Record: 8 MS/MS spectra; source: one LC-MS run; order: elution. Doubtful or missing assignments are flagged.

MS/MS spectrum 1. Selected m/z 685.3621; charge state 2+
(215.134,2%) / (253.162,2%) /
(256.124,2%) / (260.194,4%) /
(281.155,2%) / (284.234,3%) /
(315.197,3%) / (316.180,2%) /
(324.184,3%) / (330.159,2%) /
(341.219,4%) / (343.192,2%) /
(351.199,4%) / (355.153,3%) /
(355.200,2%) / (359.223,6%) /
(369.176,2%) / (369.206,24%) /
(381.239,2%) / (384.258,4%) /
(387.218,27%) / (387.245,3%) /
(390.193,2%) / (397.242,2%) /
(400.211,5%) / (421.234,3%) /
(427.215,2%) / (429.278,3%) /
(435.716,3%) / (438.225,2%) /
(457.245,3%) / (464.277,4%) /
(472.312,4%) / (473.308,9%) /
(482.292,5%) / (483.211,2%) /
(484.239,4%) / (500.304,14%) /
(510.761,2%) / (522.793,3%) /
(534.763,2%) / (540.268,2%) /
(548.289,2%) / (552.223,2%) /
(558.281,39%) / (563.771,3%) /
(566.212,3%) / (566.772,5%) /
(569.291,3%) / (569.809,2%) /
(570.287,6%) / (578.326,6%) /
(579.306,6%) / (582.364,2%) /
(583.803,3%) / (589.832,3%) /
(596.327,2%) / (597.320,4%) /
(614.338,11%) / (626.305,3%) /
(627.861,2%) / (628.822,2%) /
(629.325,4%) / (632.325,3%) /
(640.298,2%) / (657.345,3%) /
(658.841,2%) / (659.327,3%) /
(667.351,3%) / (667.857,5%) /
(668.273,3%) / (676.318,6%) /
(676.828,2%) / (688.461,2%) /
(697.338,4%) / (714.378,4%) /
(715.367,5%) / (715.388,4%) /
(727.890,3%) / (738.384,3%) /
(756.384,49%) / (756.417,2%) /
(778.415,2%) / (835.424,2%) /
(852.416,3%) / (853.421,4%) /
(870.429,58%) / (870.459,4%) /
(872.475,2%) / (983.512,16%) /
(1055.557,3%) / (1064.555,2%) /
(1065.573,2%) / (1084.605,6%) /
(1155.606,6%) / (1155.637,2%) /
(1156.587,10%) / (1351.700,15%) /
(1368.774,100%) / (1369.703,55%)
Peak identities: 215.134 is b2+; 316.180 is b3+; 369.206 is b4-H2O+; 387.218 is b4+; 390.193 is y4+; 435.716 is y9++; 472.312 is a5+; 482.292 is b5-H2O+; 500.304 is b5+; 540.268 is y6-H2O+; 558.281 is y6+; 569.291 is y12-H2O++; 596.327 is b6-H2O+; 597.320 is b6-NH3+; 614.338 is b6+; 628.822 is y13++; 629.325 is y13++ M+1; 659.327 is y7+; 738.384 is y8-H2O+; 756.384 is y8+; 852.416 is y9-H2O+; 853.421 is y9-NH3+; 870.429 is y9+; 983.512 is y10+; 1155.606 is y12+
Top hit: LTTAINPTPAGEGK
Chance of being right: 99%

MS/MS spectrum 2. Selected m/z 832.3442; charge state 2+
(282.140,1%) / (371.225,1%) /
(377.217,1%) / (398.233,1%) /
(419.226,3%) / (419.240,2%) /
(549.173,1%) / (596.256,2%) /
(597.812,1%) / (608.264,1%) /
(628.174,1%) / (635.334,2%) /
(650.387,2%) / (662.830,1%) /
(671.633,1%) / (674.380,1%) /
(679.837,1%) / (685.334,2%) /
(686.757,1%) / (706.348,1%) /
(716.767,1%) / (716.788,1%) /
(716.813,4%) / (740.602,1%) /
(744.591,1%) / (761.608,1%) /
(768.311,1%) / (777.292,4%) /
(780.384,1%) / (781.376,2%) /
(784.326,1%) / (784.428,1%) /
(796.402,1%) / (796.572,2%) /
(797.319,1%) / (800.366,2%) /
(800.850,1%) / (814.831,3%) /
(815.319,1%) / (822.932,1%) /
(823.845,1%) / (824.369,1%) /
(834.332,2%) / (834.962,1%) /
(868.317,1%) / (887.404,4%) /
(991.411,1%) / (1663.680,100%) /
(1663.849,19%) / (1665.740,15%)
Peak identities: 419.240 is y3+; 549.173 is b5+; 685.334 is y5+; 716.813 is y12++; 777.292 is b7+; 800.366 is y6+; 823.845 is precursor-NH3++; 887.404 is y7+; 1663.680 is precursor+
Top hit: AC(+57.02)GMEDLSDHEIMR
Chance of being right: 85%

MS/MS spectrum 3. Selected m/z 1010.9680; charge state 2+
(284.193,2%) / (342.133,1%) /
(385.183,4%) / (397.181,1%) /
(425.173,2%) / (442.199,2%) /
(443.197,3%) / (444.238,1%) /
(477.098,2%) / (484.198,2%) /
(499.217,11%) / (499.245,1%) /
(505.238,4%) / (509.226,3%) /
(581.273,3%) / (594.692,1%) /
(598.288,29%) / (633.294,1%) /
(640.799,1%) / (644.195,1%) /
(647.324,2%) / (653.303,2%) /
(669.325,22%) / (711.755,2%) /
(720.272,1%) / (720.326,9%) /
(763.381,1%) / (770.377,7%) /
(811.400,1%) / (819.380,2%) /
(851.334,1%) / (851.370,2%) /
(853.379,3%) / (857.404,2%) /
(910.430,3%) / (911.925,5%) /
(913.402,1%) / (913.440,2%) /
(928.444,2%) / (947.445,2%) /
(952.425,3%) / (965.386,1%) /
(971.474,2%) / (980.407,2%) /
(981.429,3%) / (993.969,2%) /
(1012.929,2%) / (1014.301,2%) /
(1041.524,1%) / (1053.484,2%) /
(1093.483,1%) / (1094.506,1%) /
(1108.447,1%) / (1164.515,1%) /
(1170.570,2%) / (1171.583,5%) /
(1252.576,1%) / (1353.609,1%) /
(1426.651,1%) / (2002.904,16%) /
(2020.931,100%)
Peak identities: 385.183 is b4+; 425.173 is b5-NH3+; 442.199 is b5+; 499.217 is b6+; 505.238 is y4+; 581.273 is b7-NH3+; 598.288 is b7+; 633.294 is y5+; 669.325 is b8+; 720.326 is y6+; 770.377 is b9+; 851.370 is y7+; 857.404 is b10+; 910.430 is b11-H2O+; 928.444 is b11+; 980.407 is y8+; 1041.524 is b12+; 1093.483 is y9+; 1164.515 is y10+; 1170.570 is b13+; 2020.931 is precursor+
Top hit: (+57.02)-AANAGGVATSALEMSQNSER
Chance of being right: 75%

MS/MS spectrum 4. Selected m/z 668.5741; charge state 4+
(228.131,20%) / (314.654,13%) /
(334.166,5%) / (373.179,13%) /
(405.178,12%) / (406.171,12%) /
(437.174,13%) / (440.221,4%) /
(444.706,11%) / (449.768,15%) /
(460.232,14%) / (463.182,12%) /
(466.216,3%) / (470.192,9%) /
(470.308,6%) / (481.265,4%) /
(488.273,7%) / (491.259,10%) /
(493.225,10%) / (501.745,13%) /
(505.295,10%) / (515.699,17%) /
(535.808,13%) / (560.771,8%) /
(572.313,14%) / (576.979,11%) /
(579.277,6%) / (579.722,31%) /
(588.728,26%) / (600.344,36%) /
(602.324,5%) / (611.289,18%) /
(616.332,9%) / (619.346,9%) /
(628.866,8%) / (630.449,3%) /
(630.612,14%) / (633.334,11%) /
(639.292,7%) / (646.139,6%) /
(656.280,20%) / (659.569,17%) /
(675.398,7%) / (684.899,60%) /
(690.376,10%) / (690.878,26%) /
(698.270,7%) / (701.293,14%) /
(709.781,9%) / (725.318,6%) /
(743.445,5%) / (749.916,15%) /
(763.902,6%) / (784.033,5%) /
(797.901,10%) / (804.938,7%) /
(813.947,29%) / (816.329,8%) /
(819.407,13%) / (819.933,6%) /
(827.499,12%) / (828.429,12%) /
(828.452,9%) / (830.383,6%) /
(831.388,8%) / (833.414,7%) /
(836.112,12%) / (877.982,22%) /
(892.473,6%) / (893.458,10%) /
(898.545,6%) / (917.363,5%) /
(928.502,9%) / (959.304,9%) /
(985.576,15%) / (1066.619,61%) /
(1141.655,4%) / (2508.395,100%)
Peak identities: 505.295 is y9-NH3++; 579.722 is b10-NH3++; 600.344 is y5+; 619.346 is y11-NH3++; 675.398 is y12-H2O++; 804.938 is y14-NH3++; 816.329 is b7+; 877.982 is y15++; 898.545 is y8+; 917.363 is b8+; 928.502 is y16++; 1141.655 is y10+
Top hit: TTTHSQC(+57.02)TEEELLDQGIKPNTIR
Chance of being right: 60%

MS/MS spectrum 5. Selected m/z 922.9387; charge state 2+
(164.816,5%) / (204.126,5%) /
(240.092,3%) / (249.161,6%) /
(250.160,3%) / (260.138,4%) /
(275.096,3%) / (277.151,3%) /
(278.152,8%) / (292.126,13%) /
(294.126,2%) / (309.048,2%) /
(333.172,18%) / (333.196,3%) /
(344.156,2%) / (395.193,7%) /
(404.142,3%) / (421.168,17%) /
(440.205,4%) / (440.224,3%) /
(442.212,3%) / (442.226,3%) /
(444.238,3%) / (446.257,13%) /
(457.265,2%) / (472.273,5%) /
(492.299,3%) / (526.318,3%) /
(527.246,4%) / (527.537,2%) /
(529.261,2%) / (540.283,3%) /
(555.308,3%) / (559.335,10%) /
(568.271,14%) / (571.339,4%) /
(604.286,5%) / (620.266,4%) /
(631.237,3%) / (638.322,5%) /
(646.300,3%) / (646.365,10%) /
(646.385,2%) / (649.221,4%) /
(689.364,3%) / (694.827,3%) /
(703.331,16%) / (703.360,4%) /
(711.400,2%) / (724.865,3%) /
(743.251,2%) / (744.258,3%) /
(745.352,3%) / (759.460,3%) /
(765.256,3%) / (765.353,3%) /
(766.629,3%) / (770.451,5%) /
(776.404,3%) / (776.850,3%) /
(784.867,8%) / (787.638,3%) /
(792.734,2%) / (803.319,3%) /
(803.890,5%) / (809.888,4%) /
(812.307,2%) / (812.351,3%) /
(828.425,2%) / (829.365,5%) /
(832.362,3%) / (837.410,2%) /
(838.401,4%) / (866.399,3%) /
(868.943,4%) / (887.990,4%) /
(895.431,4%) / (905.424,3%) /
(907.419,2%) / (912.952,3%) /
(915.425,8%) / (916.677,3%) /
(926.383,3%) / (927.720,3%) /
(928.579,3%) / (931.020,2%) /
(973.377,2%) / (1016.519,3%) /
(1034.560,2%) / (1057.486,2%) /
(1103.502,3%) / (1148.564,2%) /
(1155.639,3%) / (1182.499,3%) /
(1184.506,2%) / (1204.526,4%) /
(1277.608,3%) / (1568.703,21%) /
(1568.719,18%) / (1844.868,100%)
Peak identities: 249.161 is a2+; 277.151 is b2+; 333.172 is y3+; 421.168 is int(YQQ(+0.98)); 440.224 is b3+; 446.257 is y4+; 540.283 is a4+; 559.335 is y5+; 568.271 is b4+; 646.385 is y6+; 694.827 is y12-NH3++; 703.331 is y12++; 759.460 is y7+; 784.867 is y13++; 812.351 is b6+; 866.399 is y14++; 1016.519 is y9-NH3+; 1148.564 is y10+; 1182.499 is b9-NH3+; 1277.608 is y11+; 1568.719 is y13+; 1844.868 is precursor+
Top hit: IYYQQ(+0.98)DC(+57.02)NLSLLEGK
Chance of being right: 95%

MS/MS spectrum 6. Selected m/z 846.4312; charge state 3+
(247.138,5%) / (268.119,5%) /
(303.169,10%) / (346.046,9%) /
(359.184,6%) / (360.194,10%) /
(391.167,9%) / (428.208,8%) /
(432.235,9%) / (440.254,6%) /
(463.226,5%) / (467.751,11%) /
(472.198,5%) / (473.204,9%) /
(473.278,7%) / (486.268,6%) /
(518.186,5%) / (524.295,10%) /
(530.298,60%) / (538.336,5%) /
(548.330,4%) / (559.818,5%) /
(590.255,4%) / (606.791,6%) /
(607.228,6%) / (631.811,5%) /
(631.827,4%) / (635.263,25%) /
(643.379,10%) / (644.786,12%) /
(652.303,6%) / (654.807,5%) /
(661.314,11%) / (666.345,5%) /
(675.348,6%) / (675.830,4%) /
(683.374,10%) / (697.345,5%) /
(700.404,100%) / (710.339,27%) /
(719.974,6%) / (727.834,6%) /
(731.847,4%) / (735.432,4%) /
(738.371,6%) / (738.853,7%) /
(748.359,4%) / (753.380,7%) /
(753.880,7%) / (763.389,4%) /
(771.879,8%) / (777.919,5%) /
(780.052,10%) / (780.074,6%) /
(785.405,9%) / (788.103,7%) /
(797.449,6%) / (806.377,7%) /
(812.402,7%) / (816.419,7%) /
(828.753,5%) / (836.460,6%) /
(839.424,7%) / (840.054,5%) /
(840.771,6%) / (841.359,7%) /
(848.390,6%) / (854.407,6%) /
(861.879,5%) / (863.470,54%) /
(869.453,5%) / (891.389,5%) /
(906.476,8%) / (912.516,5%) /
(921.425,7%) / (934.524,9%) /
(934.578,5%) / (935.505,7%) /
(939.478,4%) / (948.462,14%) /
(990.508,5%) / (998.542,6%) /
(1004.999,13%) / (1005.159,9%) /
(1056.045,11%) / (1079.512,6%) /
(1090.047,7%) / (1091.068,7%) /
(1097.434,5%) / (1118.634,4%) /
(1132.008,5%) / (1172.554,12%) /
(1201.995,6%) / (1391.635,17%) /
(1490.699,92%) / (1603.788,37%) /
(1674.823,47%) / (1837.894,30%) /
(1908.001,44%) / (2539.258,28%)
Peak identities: 303.169 is y3+; 360.194 is y4+; 428.208 is b4+; 432.235 is y9++; 467.751 is y10++; 472.198 is int(VEQD); 473.278 is y5+; 524.295 is y11++; 530.298 is y6+; 559.818 is y12++; 643.379 is y7+; 644.786 is b12-H2O++; 683.374 is y8-NH3+; 700.404 is y8+; 710.339 is b13++; 840.771 is precursor-NH3+++; 863.470 is y9+; 934.524 is y10+; 1118.634 is y12+; 1490.699 is b14+; 1603.788 is b15+; 1674.823 is b16+; 1837.894 is b17+
Top hit: AVEQDYTGKAQDLALAYGLGIGGAR
Chance of being right: 90%

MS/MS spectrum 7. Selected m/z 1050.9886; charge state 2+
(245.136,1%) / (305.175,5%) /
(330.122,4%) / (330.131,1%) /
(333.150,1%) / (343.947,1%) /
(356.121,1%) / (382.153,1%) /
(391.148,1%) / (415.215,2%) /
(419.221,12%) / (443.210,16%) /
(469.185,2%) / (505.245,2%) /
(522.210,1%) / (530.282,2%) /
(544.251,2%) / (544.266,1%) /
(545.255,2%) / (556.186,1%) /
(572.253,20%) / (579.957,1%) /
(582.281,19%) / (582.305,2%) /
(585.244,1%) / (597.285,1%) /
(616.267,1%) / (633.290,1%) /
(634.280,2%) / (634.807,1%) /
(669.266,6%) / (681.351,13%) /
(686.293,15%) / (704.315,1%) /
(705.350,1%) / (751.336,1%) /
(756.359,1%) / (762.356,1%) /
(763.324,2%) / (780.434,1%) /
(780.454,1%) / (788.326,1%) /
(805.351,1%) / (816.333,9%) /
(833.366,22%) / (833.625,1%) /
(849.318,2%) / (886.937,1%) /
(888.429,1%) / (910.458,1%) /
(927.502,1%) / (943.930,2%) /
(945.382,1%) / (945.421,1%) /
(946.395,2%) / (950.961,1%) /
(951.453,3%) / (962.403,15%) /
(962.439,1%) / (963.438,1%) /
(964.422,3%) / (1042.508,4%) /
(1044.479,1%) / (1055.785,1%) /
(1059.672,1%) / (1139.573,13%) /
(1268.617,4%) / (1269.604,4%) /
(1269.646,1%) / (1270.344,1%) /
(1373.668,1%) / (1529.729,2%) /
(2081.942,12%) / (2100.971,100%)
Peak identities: 305.175 is y3+; 330.131 is b3+; 415.215 is a4+; 419.221 is y4+; 443.210 is b4+; 572.253 is b5+; 582.281 is y5+; 634.807 is y11++; 669.266 is b6-NH3+; 681.351 is y6+; 686.293 is b6+; 756.359 is y13-H2O++; 780.434 is y7+; 816.333 is b7-NH3+; 833.366 is b7+; 910.458 is y8-NH3+; 927.502 is y8+; 945.382 is b8-NH3+; 950.961 is y16++; 962.403 is b8+; 1042.508 is y9+; 1139.573 is y10+; 1268.617 is y11+; 1529.729 is y13+; 2100.971 is precursor+
Top hit: AEELENFEPDFVVYNASK
Chance of being right: 99%

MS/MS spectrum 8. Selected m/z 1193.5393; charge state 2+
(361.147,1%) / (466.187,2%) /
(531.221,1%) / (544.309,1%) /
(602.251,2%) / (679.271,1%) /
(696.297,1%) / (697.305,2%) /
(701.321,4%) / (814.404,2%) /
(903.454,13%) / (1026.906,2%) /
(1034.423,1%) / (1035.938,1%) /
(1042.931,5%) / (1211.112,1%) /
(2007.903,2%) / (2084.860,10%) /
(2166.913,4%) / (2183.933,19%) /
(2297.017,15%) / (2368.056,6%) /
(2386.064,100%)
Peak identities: 361.147 is b3-H2O+; 466.187 is b4+; 531.221 is int(PFDNG); 544.309 is y6+; 602.251 is int(PFDNGA); 679.271 is b6-NH3+; 696.297 is b6+; 903.454 is y9+; 1034.423 is b19-NH3++; 1042.931 is b19++; 2007.903 is y19+; 2084.860 is b19+; 2166.913 is b20-NH3+; 2183.933 is b20+; 2297.017 is b21+; 2386.064 is precursor+
Top hit: QSYSMVDDTHYGVPFDNGAVIA
Chance of being right: 90%

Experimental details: Digested with trypsin.